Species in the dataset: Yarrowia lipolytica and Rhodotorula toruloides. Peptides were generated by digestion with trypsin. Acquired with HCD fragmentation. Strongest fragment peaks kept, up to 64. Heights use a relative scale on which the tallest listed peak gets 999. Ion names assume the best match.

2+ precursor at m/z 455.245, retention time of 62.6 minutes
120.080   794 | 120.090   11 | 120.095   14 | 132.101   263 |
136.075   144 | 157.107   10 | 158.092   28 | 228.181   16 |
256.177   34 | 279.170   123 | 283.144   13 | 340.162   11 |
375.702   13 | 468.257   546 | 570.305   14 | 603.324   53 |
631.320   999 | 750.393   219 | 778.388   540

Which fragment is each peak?
132.10 is y1 +L, 279.17 is y2 +F, 256.18 is b2 +RV, 468.26 is b4 +PD, 631.32 is b5 +Y, 778.39 is b6 +F, 228.18 is a2, 603.32 is a5, 750.39 is a6, 120.08 is immonium F, 136.08 is immonium Y

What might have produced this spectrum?
1) RVPDYFL (prob. 0.98)

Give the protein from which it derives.
Serine/threonine-protein phosphatase (FGENESH: predicted gene_1.603, A0A061AM61, Rhodotorula toruloides), residues 300 to 306 (not unique: other genes encoding it, 1).

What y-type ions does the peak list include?
y1 and y2.

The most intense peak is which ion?
The peak at m/z 631.320 belongs to b5, i.e. the first 5 residues (RVPDY), charge 1+.